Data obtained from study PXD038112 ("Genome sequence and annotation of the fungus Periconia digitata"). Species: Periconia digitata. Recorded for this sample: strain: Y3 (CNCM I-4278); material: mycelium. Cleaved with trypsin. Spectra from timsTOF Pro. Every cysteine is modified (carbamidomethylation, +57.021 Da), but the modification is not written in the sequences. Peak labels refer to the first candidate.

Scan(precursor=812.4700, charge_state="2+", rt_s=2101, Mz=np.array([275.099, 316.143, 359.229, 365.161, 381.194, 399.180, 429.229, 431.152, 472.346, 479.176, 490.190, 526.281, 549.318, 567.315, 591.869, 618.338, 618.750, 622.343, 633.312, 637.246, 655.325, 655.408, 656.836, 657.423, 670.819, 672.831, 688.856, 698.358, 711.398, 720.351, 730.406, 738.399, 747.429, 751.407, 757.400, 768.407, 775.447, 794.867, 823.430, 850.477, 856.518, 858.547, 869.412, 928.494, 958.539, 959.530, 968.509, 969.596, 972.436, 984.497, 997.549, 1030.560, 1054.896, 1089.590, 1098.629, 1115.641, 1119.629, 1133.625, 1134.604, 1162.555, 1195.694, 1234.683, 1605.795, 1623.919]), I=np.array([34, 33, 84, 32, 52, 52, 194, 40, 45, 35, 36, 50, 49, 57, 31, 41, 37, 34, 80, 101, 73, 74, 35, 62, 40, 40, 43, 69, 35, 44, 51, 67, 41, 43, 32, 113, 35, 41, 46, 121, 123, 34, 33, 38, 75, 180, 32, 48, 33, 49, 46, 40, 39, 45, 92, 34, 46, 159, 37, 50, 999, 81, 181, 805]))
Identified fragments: 472.346 [y4], 657.423 [y6 +GQ], 856.518 [y8 +AQ], 969.596 [y9 +I], 1195.694 [y11 +PE], 316.143 [b3 +TVD], 429.229 [b4 +L], 526.281 [b5 +P], 655.325 [b6 +E], 768.407 [b7 +I], 1623.919 [precursor]
Matches:
1. TVDLPEIAQGQVLIK	probable, 85%
Precursor error: +0.7 ppm | Share of listed intensity explained: 46% | From protein: NAD(P)-binding protein (PDIGIT_LOCUS10507, A0A9W4UK09) | Organism: Periconia digitata | Measured neutral mass: 1622.925 Da | Order taken from the database: T1-D3, A8-Q9, G10-Q11, V12-K15